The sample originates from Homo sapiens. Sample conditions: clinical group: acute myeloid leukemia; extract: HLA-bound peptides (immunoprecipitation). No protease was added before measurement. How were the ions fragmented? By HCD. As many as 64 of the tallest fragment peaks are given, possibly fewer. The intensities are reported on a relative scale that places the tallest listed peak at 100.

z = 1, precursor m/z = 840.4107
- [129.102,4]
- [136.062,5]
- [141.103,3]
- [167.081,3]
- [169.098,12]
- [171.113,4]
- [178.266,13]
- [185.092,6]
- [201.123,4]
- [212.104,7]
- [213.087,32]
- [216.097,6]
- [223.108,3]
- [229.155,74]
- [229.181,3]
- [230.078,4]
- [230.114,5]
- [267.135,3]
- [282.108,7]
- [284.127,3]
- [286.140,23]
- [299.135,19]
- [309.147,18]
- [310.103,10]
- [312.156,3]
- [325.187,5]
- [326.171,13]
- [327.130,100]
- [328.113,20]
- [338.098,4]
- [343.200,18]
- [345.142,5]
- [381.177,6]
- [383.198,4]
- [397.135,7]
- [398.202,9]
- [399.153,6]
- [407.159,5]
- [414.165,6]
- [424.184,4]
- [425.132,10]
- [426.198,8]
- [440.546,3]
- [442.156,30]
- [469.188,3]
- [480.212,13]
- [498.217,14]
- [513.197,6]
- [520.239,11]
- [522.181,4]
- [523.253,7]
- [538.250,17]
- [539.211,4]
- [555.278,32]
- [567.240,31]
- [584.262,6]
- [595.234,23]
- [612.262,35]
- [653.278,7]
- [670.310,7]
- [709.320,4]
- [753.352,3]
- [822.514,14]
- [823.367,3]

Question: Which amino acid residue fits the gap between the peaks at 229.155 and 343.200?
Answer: The interval measures 114.045 and matches asparagine (N), residue mass 114.043.

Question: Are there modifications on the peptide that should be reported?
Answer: Negative.

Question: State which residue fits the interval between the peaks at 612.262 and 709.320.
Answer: The residue matching the gap of 97.058 is proline (P), residue mass 97.053.

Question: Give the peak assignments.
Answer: 171.113 b(2), 229.155 y(2), 284.127 int. ADP, 286.140 b(3), 325.187 y(3)-H2O, 327.130 int. PDN, 328.113 int. DPD, 343.200 y(3), 383.198 b(4), 399.153 int. ADPD, 424.184 int. PDNP, 442.156 int. DPDN, 480.212 b(5)-H2O, 498.217 b(5), 538.250 y(5)-NH3, 555.278 y(5), 595.234 b(6)-NH3, 612.262 b(6), 653.278 y(6)-NH3, 670.310 y(6), 709.320 b(7), 823.367 prec-NH3

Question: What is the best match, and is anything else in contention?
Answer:
  VADPDNPL: 99%

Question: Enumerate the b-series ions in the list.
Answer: b2, b3, b4, b5, b6 and b7.

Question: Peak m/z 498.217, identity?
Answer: m/z 498.217 = b(5); the first 5 residues (VADPD), charge 1+.